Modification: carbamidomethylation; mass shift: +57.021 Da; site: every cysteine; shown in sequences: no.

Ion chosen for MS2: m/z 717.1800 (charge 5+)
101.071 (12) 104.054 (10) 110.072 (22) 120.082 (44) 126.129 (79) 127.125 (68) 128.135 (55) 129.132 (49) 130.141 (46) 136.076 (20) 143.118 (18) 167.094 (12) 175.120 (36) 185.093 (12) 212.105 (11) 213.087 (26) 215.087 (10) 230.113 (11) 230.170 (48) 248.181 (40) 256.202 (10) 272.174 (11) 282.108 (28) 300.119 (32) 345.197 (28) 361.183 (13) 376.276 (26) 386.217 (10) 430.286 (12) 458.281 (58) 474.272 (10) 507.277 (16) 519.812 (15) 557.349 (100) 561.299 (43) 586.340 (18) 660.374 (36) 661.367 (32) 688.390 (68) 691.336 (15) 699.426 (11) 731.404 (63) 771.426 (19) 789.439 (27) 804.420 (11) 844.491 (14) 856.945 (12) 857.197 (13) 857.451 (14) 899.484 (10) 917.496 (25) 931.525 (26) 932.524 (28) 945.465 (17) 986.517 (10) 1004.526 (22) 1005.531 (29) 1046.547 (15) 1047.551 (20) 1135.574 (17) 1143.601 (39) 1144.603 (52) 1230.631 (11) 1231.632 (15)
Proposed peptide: QVFISLLLWISGAYGDIVM(+15.99)TQSPDSLAVSLGER [fairly high, 90%]
Modified residues: oxidation on M19 | Calculated monoisotopic mass: 3580.8487 Da | Bonds covered: 11 of 32 | Measured neutral mass: 3580.864 Da | Order not shown by the fragments: Q1-Q21, G31-E32
Fragment annotation:
101.071 (12)[a1] 104.054 (10)[immonium M] 110.072 (22)[?] 120.082 (44)[immonium F] 126.129 (79)[?] 127.125 (68)[?] 128.135 (55)[?] 129.132 (49)[?] 130.141 (46)[?] 136.076 (20)[immonium Y] 143.118 (18)[?] 167.094 (12)[?] 175.120 (36)[y1] 185.093 (12)[?] 212.105 (11)[?] 213.087 (26)[?] 215.087 (10)[?] 230.113 (11)[?] 230.170 (48)[?] 248.181 (40)[?] 256.202 (10)[?] 272.174 (11)[?] 282.108 (28)[int(SPD-H2O)] 300.119 (32)[int(SPD)] 345.197 (28)[?] 361.183 (13)[y3] 376.276 (26)[?] 386.217 (10)[?] 430.286 (12)[?] 458.281 (58)[?] 474.272 (10)[y4] 507.277 (16)[?] 519.812 (15)[?] 557.349 (100)[?] 561.299 (43)[y5] 586.340 (18)[?] 660.374 (36)[y6] 661.367 (32)[?] 688.390 (68)[?] 691.336 (15)[?] 699.426 (11)[?] 731.404 (63)[y7] 771.426 (19)[?] 789.439 (27)[?] 804.420 (11)[?] 844.491 (14)[y8] 856.945 (12)[?] 857.197 (13)[?] 857.451 (14)[?] 899.484 (10)[?] 917.496 (25)[?] 931.525 (26)[y9] 932.524 (28)[y9 13C] 945.465 (17)[?] 986.517 (10)[?] 1004.526 (22)[?] 1005.531 (29)[?] 1046.547 (15)[y10] 1047.551 (20)[?] 1135.574 (17)[?] 1143.601 (39)[y11] 1144.603 (52)[y11 13C] 1230.631 (11)[y12] 1231.632 (15)[y12 13C]

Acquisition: This one is from Homo sapiens. Experimental condition: material: induced sputum supernatant. Peptides were fragmented with HCD.